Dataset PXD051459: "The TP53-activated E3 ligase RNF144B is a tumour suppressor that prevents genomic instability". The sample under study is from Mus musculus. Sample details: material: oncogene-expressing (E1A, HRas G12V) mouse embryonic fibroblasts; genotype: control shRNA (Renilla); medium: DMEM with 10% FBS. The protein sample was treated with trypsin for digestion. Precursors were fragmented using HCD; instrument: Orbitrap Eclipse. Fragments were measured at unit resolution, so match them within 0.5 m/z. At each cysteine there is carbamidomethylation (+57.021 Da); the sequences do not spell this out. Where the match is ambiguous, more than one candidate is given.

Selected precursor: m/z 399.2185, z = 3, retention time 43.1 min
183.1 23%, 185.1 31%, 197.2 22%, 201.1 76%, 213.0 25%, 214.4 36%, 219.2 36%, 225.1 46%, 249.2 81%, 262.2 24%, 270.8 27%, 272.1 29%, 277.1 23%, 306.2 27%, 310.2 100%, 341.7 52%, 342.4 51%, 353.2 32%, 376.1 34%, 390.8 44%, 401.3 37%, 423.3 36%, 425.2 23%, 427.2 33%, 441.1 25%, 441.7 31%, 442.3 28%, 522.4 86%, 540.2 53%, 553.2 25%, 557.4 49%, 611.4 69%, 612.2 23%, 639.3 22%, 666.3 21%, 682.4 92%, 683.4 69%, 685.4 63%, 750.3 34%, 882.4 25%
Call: EAISLAALHDR
Reliability: 99%
Elemental formula: C51H86N16O17
Theoretical neutral mass: 1194.6357 Da
Precursor error: -1.7 ppm
Explained intensity: 36%
Protein match: Phosphoribosylformylglycinamidine synthase (Pfas, Q5SUR0)
Residues: 138-148
Peptide ends: one end was not made by the enzyme
Order not shown by the fragments: E1-A2, H9-R11
Ions assigned: y3 (427.2); y4 (540.2); y4^2+ (270.8); y5 (611.4); y5^2+ (306.2); y6 (682.4); y6^2+ (341.7); y8 (882.4); y8^2+ (441.7); b2 (201.1); b4 (401.3); y2-H2O (272.1); b2-H2O (183.1); y5 13C (612.2)